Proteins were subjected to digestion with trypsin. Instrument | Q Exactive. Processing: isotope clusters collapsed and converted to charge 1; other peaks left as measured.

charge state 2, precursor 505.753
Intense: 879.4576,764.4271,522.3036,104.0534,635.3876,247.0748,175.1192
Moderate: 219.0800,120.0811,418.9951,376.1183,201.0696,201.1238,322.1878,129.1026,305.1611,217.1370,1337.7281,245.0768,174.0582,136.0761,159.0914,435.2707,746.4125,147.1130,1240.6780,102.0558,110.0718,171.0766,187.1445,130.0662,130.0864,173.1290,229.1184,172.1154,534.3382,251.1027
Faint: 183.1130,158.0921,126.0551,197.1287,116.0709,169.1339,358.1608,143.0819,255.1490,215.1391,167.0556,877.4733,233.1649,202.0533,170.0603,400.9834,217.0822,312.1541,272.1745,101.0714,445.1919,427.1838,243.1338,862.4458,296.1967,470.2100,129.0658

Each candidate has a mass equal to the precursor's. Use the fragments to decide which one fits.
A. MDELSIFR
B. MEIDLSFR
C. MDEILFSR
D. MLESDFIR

MDELSIFR, candidate A.

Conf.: firm, 99%
Identified fragments: 102.0558 -> immonium E | 104.0534 -> immonium M | 120.0811 -> immonium F | 158.0921 -> y1-NH3 | 173.1290 -> internal LS-CO | 175.1192 -> y1 | 183.1130 -> internal LS-H2O | 201.1238 -> internal LS | 215.1391 -> internal EL-CO | 217.0822 -> internal DE-CO | 219.0800 -> a2 | 243.1338 -> internal EL | 245.0768 -> internal DE | 247.0748 -> b2 | 305.1611 -> y2-NH3 | 322.1878 -> y2 | 358.1608 -> internal DEL | 376.1183 -> b3 | 435.2707 -> y3 | 445.1919 -> internal DELS | 522.3036 -> y4 | 635.3876 -> y5 | 746.4125 -> y6-H2O | 764.4271 -> y6 | 879.4576 -> y7